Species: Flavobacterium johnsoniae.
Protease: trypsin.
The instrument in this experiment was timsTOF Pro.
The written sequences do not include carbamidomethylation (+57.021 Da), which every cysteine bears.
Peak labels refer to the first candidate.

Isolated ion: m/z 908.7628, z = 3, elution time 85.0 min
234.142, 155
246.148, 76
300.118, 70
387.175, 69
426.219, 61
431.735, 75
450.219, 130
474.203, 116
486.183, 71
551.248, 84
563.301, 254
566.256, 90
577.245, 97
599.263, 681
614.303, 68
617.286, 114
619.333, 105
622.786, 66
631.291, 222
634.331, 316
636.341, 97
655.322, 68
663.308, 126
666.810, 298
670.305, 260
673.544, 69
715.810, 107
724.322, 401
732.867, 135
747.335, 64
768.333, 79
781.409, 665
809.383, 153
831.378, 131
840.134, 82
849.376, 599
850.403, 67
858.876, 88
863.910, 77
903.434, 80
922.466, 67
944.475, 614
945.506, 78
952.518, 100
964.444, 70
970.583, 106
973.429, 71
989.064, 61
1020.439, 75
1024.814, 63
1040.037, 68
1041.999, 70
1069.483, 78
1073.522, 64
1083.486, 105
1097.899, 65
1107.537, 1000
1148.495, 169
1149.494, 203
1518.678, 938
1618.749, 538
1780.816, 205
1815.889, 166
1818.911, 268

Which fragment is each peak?
234.14 [y2]; 450.22 [y4]; 563.30 [y5]; 634.33 [y6]; 781.41 [y7]; 944.48 [y8]; 1107.54 [y9]; 387.18 [b4]; 663.31 [b6]; 849.38 [b8]; 1148.50 [b11]; 1518.68 [b15]; 1780.82 [b17]; 831.38 [b8-H2O]; 300.12 [int PSD]; 474.20 [int YYF]; 599.26 [int PSDIAD]; 1149.49 [b11 M+1]

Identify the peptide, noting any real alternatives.
TPMGYLGEPSDIADAVYYFALSESK, probability 90%; alternatively TPM(+15.99)GFLGEPSDIADAVYYFALSESK, probability 5%
Another sequence also explains some of the peaks.

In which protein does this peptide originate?
NAD(P)-dependent dehydrogenase, short-chain alcohol dehydrogenase family (SAMN05444388_12216, A0A1M5W1U9), residues 204 to 228.

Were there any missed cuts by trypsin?
Missed cleavages: none.

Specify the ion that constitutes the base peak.
m/z 1107.537: y9, the last 9 residues (YYFALSESK), charge 1+.

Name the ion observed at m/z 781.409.
It is y7 at m/z 781.409: the last 7 residues (FALSESK), charge 1+.